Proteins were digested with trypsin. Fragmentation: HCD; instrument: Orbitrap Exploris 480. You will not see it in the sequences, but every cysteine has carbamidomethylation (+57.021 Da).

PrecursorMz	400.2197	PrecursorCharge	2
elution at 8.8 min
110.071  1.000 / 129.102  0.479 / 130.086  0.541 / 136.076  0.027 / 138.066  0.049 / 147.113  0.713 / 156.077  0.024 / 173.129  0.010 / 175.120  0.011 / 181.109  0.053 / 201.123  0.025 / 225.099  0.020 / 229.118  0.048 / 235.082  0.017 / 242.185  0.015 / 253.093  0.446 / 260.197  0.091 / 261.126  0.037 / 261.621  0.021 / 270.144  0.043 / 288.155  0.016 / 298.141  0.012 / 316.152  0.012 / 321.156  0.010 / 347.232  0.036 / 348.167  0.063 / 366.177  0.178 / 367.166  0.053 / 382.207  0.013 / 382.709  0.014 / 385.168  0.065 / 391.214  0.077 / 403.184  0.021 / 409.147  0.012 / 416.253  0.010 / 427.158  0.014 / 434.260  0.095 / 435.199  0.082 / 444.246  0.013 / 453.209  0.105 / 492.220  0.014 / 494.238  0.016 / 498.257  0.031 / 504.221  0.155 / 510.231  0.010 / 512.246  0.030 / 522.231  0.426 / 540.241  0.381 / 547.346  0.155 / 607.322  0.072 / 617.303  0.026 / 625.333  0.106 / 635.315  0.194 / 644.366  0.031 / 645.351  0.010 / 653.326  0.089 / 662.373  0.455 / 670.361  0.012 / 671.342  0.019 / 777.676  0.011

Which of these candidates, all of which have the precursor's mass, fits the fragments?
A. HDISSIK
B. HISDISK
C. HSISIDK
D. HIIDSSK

HDISSIK, listed as A. Ion types: b and y; matched: 11 for A, 5 for B, 4 for C and 3 for D.

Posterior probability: 0.99
Fragment assignments: y1 = 147.113 | y2 = 260.197 | y3 = 347.232 | y4 = 434.260 | y5 = 547.346 | y6 = 662.373 | b2 = 253.093 | b3 = 366.177 | b4 = 453.209 | b5 = 540.241 | b6 = 653.326 | y1-H2O = 129.102 | y1-NH3 = 130.086 | y2-H2O = 242.185 | y4-H2O = 416.253 | y6-H2O = 644.366 | y6-NH3 = 645.351 | b2-H2O = 235.082 | b3-H2O = 348.167 | b4-H2O = 435.199 | b5-H2O = 522.231 | b5-H2O++ = 261.621 | b6-H2O = 635.315 | a2 = 225.099 | a5 = 512.246 | a6 = 625.333 | parent-H2O++ = 391.214 | internal-IS-CO = 173.129 | internal-IS = 201.123 | internal-DI = 229.118 | internal-ISS-H2O = 270.144 | internal-ISS = 288.155 | internal-DIS-H2O = 298.141 | internal-DIS = 316.152 | internal-DISS = 403.184 | Imm-H = 110.071